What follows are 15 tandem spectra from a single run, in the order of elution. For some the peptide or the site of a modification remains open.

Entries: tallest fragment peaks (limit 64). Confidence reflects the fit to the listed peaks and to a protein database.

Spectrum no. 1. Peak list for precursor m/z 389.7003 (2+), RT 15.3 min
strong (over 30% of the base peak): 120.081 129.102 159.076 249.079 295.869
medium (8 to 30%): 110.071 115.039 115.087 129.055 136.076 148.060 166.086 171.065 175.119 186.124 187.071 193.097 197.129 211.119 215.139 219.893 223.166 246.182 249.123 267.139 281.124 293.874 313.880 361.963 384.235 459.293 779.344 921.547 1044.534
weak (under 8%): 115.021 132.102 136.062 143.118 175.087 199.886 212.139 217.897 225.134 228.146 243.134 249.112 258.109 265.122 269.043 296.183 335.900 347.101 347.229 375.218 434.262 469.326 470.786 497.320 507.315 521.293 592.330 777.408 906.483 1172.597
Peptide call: DAASSTKV, probability 0.90
Molecular formula: C31H55N9O14; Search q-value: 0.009; Source protein: Tubulin-specific chaperone C (TBCC, Q15814)
Fragment assignments: 159.076 a2, 187.071 b2, 246.182 y2, 258.109 b3, 347.229 y3, 434.262 y4, 521.293 y5, 592.330 y6

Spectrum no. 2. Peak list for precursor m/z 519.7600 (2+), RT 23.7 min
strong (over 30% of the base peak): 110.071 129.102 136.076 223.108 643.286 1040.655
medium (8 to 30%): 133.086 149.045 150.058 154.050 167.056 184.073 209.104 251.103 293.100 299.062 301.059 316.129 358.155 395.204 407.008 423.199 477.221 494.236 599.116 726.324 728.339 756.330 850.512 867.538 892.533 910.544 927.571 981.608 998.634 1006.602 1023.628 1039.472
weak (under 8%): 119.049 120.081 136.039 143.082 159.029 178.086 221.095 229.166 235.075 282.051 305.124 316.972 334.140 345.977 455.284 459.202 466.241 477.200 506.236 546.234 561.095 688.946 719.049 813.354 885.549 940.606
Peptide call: no peptide assigned

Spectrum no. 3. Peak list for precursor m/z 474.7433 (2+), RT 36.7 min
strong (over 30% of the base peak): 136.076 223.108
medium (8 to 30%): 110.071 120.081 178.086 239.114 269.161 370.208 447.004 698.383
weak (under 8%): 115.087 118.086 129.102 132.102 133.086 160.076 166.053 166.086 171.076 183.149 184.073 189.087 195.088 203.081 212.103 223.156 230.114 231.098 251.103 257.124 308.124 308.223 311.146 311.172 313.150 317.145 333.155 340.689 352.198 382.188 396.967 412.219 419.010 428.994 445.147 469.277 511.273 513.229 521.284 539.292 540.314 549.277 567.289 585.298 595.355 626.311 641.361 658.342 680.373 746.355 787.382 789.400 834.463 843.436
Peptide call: unknown

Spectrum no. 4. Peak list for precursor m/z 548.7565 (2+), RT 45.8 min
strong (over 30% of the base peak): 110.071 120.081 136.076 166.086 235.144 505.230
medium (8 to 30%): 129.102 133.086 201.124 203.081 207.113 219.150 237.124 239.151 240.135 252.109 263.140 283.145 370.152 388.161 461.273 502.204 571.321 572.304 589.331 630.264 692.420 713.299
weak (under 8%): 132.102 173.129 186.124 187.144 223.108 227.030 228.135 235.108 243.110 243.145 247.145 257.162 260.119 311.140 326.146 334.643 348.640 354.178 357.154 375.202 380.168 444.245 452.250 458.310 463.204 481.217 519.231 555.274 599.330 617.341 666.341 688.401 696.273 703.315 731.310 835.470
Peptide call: SYHNQTISF, probability 0.90
Molecular formula: C49H69N13O16; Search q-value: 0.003; Source protein: Protein sel-1 homolog 3 (SEL1L3, Q68CR1)
Fragment assignments: 110.071 immonium H, 120.081 immonium F, 136.076 immonium Y, 166.086 y1, 173.129 IS-CO internal, 201.124 IS internal, 223.108 a2, 235.108 y2-H2O, 243.110 NQ internal, 252.109 HN internal, 357.154 b6-H2O++, 370.152 b3-H2O, 380.168 HNQ internal, 388.161 b3, 481.217 HNQT internal, 502.204 b4, 630.264 b5, 703.315 a6, 713.299 b6-H2O, 731.310 b6

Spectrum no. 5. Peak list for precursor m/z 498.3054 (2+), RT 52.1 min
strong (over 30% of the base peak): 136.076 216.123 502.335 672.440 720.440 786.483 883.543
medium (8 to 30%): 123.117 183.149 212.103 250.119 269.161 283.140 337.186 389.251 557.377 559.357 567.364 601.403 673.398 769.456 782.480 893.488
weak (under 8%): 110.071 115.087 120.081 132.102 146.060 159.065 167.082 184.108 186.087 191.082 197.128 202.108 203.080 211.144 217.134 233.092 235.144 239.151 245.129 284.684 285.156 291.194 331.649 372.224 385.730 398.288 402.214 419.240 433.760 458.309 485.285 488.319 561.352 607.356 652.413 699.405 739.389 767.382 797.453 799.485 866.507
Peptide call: KPPGQVTRL, probability 0.25; or VPFVGKVHI, probability 0.05
The evidence is split between these peptides.
Fragment assignments (first sequence): 132.102 y1, 372.224 y3-NH3, 385.730 y7++, 389.251 y3, 488.319 y4, 607.356 b6, 673.398 y6
Probable second peptide in the scan: LPNAVITRI, 2+, precursor 498.81. Ions: 211.144 b2, 502.335 y4, 601.403 y5, 672.440 y6, 786.483 y7

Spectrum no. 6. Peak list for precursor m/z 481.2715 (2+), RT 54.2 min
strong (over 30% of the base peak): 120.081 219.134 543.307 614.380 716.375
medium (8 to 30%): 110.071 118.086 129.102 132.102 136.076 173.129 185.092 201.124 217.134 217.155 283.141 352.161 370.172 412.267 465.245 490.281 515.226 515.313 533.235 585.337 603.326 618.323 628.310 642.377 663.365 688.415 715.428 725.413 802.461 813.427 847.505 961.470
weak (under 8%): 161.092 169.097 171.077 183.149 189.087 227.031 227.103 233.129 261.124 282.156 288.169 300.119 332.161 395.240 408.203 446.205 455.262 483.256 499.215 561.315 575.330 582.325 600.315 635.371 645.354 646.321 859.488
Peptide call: NPASLLFSL, probability 0.98
Molecular formula: C45H72N10O13; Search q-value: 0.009; Source protein: Lactase/phlorizin hydrolase (LCT, P09848)
Fragment assignments: 120.081 immonium F, 132.102 y1, 201.124 y2-H2O, 219.134 y2, 283.141 b3, 352.161 b4-H2O, 370.172 b4, 455.262 a5, 465.245 b5-H2O, 483.256 b5

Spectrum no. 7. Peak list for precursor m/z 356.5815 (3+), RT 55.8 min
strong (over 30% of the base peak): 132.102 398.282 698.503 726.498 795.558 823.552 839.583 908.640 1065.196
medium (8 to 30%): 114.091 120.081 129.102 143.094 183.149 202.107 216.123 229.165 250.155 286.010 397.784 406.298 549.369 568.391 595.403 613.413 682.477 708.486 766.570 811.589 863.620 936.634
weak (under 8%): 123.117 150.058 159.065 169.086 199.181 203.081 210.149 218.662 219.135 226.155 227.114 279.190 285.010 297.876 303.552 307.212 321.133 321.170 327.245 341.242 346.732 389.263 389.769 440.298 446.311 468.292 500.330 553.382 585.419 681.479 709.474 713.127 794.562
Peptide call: LLGRKILAAI, probability 0.85
Molecular formula: C50H94N14O11; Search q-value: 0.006; Source protein: Double-stranded RNA-specific adenosine deaminase (ADAR, P55265)
Fragment assignments: 114.091 y1-H2O, 132.102 y1, 199.181 a2, 341.242 b6++, 397.784 b7++, 440.298 b4, 568.391 b5, 681.479 b6, 766.570 a7, 794.562 b7, 908.640 a9, 936.634 b9

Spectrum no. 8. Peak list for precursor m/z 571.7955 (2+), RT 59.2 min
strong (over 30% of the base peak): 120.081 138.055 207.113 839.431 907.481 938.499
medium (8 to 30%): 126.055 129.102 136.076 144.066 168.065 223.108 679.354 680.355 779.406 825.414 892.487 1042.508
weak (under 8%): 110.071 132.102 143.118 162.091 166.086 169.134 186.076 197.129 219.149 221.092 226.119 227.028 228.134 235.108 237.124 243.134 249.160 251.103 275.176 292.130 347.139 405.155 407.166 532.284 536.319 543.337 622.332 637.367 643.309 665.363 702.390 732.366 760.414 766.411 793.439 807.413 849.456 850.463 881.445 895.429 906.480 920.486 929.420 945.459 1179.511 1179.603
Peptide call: SYINELRTF, probability 0.80
Fragment assignments: 120.081 immonium F, 136.076 immonium Y, 166.086 y1, 223.108 a2, 251.103 b2, 536.319 y4, 665.363 y5, 779.406 y6, 892.487 y7

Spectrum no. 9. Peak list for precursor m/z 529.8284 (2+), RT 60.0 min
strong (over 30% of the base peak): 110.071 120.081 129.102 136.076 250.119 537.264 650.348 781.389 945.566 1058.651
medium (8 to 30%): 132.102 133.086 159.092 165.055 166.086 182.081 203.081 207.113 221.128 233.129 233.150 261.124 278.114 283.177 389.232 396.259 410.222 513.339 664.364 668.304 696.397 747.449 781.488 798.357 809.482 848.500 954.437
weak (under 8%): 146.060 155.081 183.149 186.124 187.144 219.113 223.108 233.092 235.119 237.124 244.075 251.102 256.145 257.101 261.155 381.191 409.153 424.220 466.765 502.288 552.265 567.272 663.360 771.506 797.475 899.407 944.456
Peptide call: no peptide assigned

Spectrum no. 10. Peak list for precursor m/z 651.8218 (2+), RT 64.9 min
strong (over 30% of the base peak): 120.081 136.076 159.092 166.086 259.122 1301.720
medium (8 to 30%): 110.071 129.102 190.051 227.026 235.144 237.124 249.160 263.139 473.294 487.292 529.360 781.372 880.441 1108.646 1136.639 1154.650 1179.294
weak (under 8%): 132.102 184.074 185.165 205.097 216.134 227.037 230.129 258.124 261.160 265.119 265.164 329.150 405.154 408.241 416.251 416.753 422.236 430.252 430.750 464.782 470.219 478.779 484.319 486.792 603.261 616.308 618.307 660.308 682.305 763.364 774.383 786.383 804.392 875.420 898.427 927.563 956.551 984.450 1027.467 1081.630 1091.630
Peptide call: VYTSKSDVWAF, probability 0.75
Fragment assignments: 120.081 immonium F, 136.076 immonium Y, 159.092 immonium W, 166.086 y1, 216.134 SK internal, 230.129 WA-CO internal, 235.144 a2, 237.124 y2, 258.124 WA internal, 263.139 b2, 265.119 YT internal, 763.364 b7-H2O, 781.372 b7, 880.441 b8

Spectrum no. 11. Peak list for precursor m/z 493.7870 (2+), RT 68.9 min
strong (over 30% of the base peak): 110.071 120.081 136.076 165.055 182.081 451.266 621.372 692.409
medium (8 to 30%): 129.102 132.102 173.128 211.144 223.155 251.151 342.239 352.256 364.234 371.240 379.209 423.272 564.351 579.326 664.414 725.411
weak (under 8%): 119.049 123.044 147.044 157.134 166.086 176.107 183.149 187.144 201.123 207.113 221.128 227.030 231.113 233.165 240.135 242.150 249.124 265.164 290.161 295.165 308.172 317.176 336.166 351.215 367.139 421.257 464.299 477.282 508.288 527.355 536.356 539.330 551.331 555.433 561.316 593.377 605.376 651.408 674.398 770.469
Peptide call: SLLHLGALY, probability 0.95
Molecular formula: C47H75N11O12; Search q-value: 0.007; Source protein: Stearoyl-CoA desaturase (SCD, O00767)
Fragment assignments: 110.071 immonium H, 136.076 immonium Y, 173.128 a2, 182.081 y1, 201.123 b2, 223.155 LH-CO internal, 242.150 LGA internal, 251.151 LH internal, 295.165 y2, 308.172 HLG internal, 364.234 LLH internal, 379.209 HLGA internal, 421.257 LHLG internal, 423.272 a4, 451.266 b4, 536.356 a5, 564.351 b5, 593.377 a6, 621.372 b6, 664.414 a7, 674.398 b7-H2O, 692.409 b7

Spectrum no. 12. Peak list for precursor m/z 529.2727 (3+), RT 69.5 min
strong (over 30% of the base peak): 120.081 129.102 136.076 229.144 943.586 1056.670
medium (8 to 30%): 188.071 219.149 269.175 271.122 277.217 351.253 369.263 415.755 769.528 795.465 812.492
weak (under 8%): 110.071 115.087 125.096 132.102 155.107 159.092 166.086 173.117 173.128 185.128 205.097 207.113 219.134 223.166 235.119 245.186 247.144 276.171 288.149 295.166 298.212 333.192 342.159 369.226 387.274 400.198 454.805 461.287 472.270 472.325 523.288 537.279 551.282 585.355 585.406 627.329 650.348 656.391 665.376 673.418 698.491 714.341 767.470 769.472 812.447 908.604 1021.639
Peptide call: no peptide assigned

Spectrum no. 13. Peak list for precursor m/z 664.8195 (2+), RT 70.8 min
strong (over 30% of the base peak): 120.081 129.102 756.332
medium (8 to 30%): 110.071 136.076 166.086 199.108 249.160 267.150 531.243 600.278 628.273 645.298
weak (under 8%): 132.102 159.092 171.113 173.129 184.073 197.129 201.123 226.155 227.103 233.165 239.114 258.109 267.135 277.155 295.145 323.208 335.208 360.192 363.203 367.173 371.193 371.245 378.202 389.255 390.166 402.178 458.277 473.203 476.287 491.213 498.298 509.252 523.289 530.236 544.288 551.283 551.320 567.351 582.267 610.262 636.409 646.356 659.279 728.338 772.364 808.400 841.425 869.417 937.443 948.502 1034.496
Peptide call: FFPEYTHQLF, probability 0.85
Molecular formula: C67H85N13O16; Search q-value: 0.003; Source protein: Histone acetyltransferase type B catalytic subunit (HAT1, O14929)
Fragment assignments: 110.071 immonium H, 120.081 immonium F, 136.076 immonium Y, 166.086 y1, 199.108 PE-CO internal, 227.103 PE internal, 239.114 TH internal, 267.150 a2, 295.145 b2, 367.173 THQ internal, 390.166 PEY internal, 402.178 YTH internal, 491.213 PEYT internal, 530.236 YTHQ internal, 544.288 y4, 628.273 PEYTH internal, 756.332 PEYTHQ internal, 808.400 y6, 937.443 y7, 1034.496 y8

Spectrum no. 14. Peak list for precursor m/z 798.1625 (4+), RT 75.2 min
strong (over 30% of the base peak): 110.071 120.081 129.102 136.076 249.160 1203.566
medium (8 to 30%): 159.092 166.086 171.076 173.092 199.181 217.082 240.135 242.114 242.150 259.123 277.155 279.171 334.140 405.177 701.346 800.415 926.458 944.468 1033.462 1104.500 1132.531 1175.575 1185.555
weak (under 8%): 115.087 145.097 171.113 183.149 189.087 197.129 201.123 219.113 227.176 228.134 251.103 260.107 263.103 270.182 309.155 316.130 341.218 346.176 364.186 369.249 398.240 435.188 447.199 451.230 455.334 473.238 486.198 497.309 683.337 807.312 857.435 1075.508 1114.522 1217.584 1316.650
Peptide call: no reliable match

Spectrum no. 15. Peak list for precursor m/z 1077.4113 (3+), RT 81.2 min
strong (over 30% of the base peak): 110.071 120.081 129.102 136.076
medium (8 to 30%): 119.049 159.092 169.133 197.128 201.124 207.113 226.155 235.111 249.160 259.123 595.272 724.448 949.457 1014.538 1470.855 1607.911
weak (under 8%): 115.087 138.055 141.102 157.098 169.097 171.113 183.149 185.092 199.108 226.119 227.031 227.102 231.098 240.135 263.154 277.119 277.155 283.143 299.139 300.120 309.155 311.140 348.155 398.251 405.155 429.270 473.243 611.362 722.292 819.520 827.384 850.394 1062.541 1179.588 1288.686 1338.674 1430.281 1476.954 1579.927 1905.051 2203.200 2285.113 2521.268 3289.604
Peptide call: no confident match

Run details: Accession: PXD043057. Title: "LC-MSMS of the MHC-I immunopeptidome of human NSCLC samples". The sample was sourced from Homo sapiens. Conditions of this sample: material: lung tumor tissue; clinical group: non-small cell lung carcinoma; extract: MHC class I immunoprecipitation (W6/32), eluted peptides. No protease was used to prepare these peptides. Source instrument: orbitrap.